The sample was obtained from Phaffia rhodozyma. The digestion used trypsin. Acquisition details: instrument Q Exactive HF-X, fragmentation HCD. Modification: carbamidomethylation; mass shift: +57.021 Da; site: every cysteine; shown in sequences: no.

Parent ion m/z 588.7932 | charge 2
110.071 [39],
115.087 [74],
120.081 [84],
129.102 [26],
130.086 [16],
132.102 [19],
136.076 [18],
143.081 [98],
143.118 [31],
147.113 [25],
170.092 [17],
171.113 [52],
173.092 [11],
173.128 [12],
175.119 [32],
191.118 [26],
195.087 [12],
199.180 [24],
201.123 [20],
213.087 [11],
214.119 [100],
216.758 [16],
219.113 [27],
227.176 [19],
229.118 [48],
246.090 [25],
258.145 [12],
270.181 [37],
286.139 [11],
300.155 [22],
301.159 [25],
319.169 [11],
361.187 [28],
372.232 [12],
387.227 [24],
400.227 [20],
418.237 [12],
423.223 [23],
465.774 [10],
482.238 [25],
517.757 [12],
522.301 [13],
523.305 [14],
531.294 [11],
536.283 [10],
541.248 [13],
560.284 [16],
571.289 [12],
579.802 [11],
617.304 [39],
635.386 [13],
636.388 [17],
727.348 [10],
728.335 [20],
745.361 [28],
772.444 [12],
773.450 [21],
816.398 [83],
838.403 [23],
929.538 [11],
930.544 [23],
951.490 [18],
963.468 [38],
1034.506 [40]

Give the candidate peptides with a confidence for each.
[Carbamyl]-VAFAQGHFEK
Posterior probability: 85%
Next best: anything else (prob. 15%)

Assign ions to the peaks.
  110.071 Imm-H
  115.087 a1+
  120.081 Imm-F
  129.102 y1-H2O+
  130.086 y1-NH3+
  143.081 b1+
  147.113 y1+
  191.118 internal AF-CO
  195.087 internal GH
  214.119 b2+
  219.113 internal AF
  258.145 y2-H2O+
  361.187 b3+
  423.223 y3+
  482.238 y8++
  517.757 y9++
  560.284 b5+
  617.304 b6+
  727.348 y6-H2O+
  728.335 y6-NH3+
  745.361 y6+
  816.398 y7+
  963.468 y8+
  1034.506 y9+

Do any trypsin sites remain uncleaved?
No.

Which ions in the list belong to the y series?
y1, y3, y6, y7, y8 and y9.

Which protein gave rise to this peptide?
60s ribosomal protein l3 (A0A0F7SSD0), residues 193 to 202.

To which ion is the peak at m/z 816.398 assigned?
The peak at m/z 816.398 comes from y7+, that is, the last 7 residues (AQGHFEK), charge 1+.